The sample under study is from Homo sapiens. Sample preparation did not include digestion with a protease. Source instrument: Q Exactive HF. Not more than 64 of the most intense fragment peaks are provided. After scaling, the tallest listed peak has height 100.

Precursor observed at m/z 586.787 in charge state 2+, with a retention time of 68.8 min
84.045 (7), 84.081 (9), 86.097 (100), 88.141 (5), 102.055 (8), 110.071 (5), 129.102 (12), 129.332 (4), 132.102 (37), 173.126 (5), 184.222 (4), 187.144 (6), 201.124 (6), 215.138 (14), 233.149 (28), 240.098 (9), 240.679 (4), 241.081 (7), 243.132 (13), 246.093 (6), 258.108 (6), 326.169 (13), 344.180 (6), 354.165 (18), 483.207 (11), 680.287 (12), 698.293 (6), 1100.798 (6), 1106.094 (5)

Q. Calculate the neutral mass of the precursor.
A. 1171.559 Da; that is (m/z − 1.00728) times 2.

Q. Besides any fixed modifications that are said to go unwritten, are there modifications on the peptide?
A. Reportable modification: yes; cyclisation to pyroglutamate on the N-terminus.

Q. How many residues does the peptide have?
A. 10 residues.

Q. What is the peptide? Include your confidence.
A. {"(-17.03)-QEIEQSIETL": "99%"}

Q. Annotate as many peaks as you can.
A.
  132.102 y1 +L
  233.149 y2 +T
  241.081 b2 +(-17.03)-QE
  354.165 b3 +I
  483.207 b4 +E
  698.293 b6 +QS
  215.138 y2-H2O
  344.180 y3-H2O
  680.287 b6-H2O
  84.045 a1
  326.169 a3
  173.126 internal-SI-CO
  201.124 internal-SI
  240.098 internal-EQ-H2O
  243.132 internal-EI
  258.108 internal-EQ
  86.097 Imm-L/I
  102.055 Imm-E

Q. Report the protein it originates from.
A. Tensin-1 (TNS1, Q9HBL0), residues 828 to 837.